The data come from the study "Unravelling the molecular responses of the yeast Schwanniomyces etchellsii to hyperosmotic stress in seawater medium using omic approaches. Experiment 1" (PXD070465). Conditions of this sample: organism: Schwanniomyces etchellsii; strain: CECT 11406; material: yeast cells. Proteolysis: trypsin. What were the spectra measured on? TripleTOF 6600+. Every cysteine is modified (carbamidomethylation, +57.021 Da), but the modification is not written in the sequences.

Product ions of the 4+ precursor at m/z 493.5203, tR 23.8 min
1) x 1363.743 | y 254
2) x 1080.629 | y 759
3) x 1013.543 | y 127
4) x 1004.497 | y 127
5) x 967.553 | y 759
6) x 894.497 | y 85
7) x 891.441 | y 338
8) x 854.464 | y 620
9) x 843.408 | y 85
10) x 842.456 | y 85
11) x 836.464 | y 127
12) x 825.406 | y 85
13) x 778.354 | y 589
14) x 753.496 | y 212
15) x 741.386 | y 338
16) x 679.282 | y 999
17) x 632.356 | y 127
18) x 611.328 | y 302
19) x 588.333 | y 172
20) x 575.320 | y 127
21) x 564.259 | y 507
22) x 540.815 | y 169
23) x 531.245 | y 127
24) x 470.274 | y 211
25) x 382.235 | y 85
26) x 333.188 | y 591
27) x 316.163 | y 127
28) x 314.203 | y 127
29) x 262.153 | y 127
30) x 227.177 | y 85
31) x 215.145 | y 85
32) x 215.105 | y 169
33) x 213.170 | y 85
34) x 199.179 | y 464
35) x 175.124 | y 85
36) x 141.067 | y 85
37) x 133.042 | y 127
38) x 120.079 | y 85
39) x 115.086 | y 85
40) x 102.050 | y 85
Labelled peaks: 262.153: y2+ +SR, 333.188: y3+ +A, 564.259: y5+ +AC, 679.282: y6+ +D, 778.354: y7+ +V, 891.441: y8+ +L, 227.177: b2+ +LI, 314.203: b3+ +S, 854.464: b8+, 967.553: b9+ +I, 1080.629: b10+ +I, 540.815: b10++, 316.163: y3-NH3+, 836.464: b8-H2O+, 199.179: a2+, 215.105: int(VD), 133.042: immonium C(cam)
Peptide candidates:
  LISEAKDPIILVDACASR, 0.98
Formula: C85H147N23O28S
Calculated monoisotopic mass: 1970.0507 Da
Error: +0.7 ppm
Share of listed intensity explained: 68%
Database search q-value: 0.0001